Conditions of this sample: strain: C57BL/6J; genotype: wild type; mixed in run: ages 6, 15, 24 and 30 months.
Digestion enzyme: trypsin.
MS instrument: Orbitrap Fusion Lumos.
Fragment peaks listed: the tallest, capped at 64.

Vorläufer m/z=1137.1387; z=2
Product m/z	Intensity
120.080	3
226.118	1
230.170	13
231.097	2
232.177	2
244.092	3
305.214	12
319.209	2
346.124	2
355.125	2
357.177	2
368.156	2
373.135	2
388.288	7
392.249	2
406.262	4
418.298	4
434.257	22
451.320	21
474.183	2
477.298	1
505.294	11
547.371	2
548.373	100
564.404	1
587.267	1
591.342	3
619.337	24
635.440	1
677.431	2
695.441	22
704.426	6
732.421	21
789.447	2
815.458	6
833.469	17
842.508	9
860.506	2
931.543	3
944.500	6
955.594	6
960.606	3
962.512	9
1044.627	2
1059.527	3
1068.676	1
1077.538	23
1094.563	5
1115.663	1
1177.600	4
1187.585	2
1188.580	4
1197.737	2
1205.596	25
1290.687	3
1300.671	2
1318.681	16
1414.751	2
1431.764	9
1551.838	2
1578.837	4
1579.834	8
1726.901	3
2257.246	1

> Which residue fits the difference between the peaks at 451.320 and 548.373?
A gap of 97.053 fits proline (P), residue mass 97.053.

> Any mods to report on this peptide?
The answer is yes: a TMTpro tag on the N-terminus and a TMTpro tag on K14.

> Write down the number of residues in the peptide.
14 residues in total.

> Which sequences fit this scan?
(+304.21)-EANLTEDQILFFPK(+304.21)
How sure: 99%
Not ruled out: n/a

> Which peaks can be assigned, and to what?
immonium F 120.08, int TE 231.10, int DQ 244.09, intact tag 305.21, int TED 346.12, int EDQ-H2O 355.13, int DQI 357.18, int EDQ 373.14, a1 406.26, b1 434.26, y1 451.32, int TEDQ 474.18, a2 477.30, b2 505.29, y2 548.37, a3 591.34, b3 619.34, y3-H2O 677.43, y3 695.44, a4 704.43, b4 732.42, b5-H2O 815.46, b5 833.47, y4 842.51, b6-H2O 944.50, y5 955.59, b6 962.51, b7-H2O 1059.53, y6 1068.68, b7 1077.54, a8 1177.60, b8-H2O 1187.59, b8-NH3 1188.58, b8 1205.60, a9 1290.69, b9-H2O 1300.67, b9 1318.68, b10 1431.76, b11 1578.84

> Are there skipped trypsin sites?
Missed sites: 0.

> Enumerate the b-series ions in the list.
b1, b2, b3, b4, b5, b6, b7, b8, b9, b10 and b11.